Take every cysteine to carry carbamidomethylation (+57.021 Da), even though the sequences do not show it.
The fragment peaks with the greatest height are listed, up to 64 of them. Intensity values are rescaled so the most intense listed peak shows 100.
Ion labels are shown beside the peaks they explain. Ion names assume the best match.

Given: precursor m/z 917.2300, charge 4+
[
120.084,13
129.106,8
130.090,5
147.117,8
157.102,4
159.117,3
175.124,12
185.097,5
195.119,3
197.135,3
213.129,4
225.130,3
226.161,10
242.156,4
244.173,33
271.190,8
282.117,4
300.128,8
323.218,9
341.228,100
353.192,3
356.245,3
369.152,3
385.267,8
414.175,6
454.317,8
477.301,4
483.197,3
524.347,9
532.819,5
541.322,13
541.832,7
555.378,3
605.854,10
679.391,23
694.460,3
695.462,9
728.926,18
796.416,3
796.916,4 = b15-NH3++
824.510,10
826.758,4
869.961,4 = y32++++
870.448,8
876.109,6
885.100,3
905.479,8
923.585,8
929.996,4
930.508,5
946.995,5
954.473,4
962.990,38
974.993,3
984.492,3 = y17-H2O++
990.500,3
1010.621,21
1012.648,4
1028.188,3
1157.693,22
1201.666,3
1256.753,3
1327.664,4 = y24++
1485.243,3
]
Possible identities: {"[+42.0106]-FLTQRLGPGLVDAAQARPSDNCVFSVELQLPPK": "low, 60%", "something unlisted": "low, 40%"}
Observed mass: 3664.891 Da

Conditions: The sample was prepared from Homo sapiens. The proteins underwent trypsin digestion. Tandem mass spectra were obtained by HCD.